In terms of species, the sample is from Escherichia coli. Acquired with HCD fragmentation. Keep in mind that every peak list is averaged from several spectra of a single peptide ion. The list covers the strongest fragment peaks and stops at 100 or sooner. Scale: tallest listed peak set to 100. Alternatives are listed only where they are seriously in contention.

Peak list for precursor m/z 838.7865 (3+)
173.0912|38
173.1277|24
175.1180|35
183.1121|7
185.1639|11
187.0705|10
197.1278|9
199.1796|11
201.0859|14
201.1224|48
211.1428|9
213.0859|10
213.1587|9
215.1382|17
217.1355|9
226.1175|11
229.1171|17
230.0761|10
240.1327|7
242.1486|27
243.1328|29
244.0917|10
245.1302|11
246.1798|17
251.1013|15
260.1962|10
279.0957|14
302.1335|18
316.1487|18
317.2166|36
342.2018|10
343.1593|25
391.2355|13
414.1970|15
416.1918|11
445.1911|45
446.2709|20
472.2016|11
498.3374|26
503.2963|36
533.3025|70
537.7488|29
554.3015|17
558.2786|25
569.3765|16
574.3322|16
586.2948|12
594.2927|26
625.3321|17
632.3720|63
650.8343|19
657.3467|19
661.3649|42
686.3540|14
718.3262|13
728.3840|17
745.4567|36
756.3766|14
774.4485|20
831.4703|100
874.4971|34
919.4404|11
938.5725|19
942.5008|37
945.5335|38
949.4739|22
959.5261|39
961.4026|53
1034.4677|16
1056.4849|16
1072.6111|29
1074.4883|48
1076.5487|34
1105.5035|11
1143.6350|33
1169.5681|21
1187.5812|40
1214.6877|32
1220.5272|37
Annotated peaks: 246.18 -> y2, 317.22 -> y3, 503.30 -> y4, 574.33 -> y5, 661.36 -> y6, 774.45 -> y7, 831.47 -> y8, 959.53 -> y9, 1072.61 -> y10, 1214.69 -> y12, 173.09 -> b2, 302.13 -> b3, 718.33 -> b7, 961.40 -> b9, 1074.49 -> b10, 1187.58 -> b11, 942.50 -> y9-17, 472.20 -> b5-18, 1056.48 -> b10-18, 1169.57 -> b11-18, 316.15 -> int. SDL, 342.20 -> int. DLL, 416.19 -> int. SAWA
Best candidate: TAETSDLQDLLIAALQGLSAWAVK, very high, 99%
Modified residues: none | Molecular formula: C112H184N28O37 | Calculated monoisotopic mass: 2513.3377 Da | Backbone bonds with an ion: 16 of 23 | Order not fixed by the main ion series: T1-A2, T4-L7, Q8-D9, V23-K24